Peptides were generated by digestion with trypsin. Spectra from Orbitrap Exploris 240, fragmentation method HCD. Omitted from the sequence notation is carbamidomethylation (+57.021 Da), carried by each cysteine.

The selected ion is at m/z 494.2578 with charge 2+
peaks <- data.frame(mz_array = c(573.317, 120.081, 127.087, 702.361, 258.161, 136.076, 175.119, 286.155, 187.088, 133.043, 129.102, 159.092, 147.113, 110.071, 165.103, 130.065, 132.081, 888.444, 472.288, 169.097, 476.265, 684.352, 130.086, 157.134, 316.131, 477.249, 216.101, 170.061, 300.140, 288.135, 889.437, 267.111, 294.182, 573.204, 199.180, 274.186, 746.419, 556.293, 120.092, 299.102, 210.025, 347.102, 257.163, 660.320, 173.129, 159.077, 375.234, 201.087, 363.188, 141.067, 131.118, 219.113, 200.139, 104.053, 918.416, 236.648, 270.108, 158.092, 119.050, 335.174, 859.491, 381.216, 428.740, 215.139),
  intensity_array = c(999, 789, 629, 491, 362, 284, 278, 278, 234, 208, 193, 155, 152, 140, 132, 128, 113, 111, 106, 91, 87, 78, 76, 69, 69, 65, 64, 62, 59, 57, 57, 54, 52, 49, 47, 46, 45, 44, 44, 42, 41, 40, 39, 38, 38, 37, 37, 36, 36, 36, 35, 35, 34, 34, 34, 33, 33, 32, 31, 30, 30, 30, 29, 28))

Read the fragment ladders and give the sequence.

The precursor appears at m/z 494.2578 with charge 2+; its neutral mass is 986.501 Da.

Here is the y series, read from the C-terminus and starting from water plus a proton (19.018):
y1 175.119: +156.101 = R
y2 274.186: +99.067 = V
y4 476.265: +202.079 = a gap consistent with A + M, or T + T
y5 573.317: +97.052 = P
y6 702.361: +129.044 = E
y7 888.444: +186.083 = W
What is left from the last y ion to MH+: 99.06 = V

These steps get as far as VWEP[202.079]VR, leaving the gaps open.

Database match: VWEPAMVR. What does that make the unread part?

AM weighs 202.078, for the gap of 202.079.
Total: 986.501 Da calculated, 986.501 Da from the precursor.

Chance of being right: 99%
Interpreted peaks: y1 175.119 | y2 274.186 | y4 476.265 | y5 573.317 | y6 702.361 | y7 888.444 | b2 286.155 | y1-NH3 158.092 | y2-NH3 257.163 | y5-NH3 556.293 | y6-H2O 684.352 | a2 258.161 | internal PAM 300.140 | imm(M) 104.053 | imm(W) 159.092